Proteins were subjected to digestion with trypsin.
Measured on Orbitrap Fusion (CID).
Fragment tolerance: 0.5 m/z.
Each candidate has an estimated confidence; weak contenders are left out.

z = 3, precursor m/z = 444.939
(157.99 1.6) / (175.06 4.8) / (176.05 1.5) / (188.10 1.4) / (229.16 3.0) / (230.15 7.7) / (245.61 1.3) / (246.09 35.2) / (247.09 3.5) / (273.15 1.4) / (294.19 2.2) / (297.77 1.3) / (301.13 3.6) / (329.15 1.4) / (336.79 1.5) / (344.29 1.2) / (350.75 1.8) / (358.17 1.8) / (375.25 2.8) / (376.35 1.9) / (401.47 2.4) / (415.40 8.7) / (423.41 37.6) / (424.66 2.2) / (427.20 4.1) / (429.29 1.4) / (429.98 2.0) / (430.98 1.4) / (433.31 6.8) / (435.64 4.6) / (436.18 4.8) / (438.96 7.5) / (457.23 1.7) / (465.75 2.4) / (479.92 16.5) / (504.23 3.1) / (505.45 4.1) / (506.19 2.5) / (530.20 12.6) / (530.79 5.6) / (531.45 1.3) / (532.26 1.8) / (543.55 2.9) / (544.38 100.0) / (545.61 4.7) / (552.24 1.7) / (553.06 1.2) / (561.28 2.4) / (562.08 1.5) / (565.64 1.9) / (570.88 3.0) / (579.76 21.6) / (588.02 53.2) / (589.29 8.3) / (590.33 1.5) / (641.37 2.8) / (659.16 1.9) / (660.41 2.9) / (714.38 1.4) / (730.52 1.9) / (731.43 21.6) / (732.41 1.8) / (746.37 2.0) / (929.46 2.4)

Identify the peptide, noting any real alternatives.
(tmt)-K(tmt)LEEEAR, 0.99

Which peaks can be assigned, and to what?
y1 (175.06) | y2 (246.09) | y3 (375.25) | y4 (504.23) | y6 (746.37) | b1^2 (294.19) | b3^2 (415.40) | b4^2 (479.92) | b5^2 (544.38) | b6^2 (579.76) | y2-NH3 (229.16)